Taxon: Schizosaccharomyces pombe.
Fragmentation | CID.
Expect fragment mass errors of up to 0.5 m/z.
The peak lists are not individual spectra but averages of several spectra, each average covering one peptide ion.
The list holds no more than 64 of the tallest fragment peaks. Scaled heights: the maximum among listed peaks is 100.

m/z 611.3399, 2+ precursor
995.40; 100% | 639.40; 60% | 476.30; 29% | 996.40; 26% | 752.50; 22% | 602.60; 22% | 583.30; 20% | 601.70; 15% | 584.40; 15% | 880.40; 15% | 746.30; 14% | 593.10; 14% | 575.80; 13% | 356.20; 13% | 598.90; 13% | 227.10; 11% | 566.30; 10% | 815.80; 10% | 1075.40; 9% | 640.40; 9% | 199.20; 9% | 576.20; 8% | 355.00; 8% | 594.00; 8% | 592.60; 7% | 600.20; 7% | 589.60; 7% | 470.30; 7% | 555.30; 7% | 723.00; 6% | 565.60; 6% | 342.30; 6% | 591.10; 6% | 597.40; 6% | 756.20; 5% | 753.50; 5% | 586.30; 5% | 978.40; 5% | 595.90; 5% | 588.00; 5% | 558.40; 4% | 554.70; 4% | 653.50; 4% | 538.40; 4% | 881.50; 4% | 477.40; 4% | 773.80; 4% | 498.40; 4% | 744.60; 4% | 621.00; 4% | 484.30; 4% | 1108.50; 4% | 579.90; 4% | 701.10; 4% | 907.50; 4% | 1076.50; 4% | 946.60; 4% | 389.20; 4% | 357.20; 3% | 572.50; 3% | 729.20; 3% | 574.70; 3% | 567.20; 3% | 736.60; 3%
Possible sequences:
  LLDQIYSLEK	0.99
Elemental formula: C56H92N12O18
Share of listed intensity explained: 61%
Taxon: Schizosaccharomyces pombe
Stretches of unproven order: none
Identified fragments:
m/z 199.20: a2+
m/z 227.10: b2+
m/z 389.20: y3+
m/z 470.30: b4+
m/z 476.30: y4+
m/z 477.40: y4+ iso1
m/z 554.70: y9++
m/z 566.30: b5-NH3+
m/z 567.20: b5-NH3+ iso1
m/z 583.30: b5+
m/z 602.60: precursor-H2O++
m/z 639.40: y5+
m/z 640.40: y5+ iso1
m/z 746.30: b6+
m/z 752.50: y6+
m/z 753.50: y6+ iso1
m/z 880.40: y7+
m/z 881.50: y7+ iso1
m/z 946.60: b8+
m/z 978.40: y8-NH3+
m/z 995.40: y8+
m/z 996.40: y8+ iso1
m/z 1075.40: b9+
m/z 1076.50: b9+ iso1
m/z 1108.50: y9+